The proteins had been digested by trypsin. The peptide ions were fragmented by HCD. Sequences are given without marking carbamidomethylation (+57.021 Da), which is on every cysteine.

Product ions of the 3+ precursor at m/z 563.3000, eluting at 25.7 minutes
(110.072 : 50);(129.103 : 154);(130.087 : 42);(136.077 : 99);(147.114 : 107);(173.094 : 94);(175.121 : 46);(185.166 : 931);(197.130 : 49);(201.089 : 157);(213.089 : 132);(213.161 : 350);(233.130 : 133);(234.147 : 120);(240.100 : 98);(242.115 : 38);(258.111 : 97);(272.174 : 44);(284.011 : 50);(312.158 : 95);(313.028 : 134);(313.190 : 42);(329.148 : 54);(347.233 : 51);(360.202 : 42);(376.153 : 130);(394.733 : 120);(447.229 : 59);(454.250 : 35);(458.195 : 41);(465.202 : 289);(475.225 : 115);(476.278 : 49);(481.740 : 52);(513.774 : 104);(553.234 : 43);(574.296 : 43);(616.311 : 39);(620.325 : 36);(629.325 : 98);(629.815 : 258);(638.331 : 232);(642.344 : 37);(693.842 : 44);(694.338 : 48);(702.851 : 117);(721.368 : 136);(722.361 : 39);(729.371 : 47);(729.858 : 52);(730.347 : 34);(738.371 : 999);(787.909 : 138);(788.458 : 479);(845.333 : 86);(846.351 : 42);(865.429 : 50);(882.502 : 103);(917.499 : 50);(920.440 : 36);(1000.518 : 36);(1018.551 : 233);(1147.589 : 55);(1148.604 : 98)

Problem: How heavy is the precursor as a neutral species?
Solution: 1686.878 Da, i.e. (m/z − 1.00728) × 3.

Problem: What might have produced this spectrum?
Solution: LVAEQETEPSKELSK (very strong, 99%)

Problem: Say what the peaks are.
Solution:
129.103 y1-H2O
130.087 y1-NH3
147.114 y1
173.094 AE-CO internal
185.166 a2
201.089 AE internal
213.161 b2
234.147 y2
240.100 EQ-H2O internal
258.111 EQ internal
313.190 PSK internal
329.148 AEQ internal
347.233 y3
394.733 y7++
458.195 AEQE internal
476.278 y4
574.296 y10++
629.325 y11-H2O++
629.815 y11-NH3++
638.331 y11++
693.842 y12-H2O++
694.338 y12-NH3++
702.851 y12++
729.371 y13-H2O++
729.858 y13-NH3++
738.371 y13++
787.909 y14++
788.458 y7
917.499 y8
1018.551 y9
1147.589 y10

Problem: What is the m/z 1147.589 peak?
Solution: The identity of the m/z 1147.589 peak is y10: the last 10 residues (ETEPSKELSK), charge 1+.

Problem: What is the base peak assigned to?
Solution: At m/z 738.371: y13++, corresponding to the last 13 residues (AEQETEPSKELSK), charge 2+.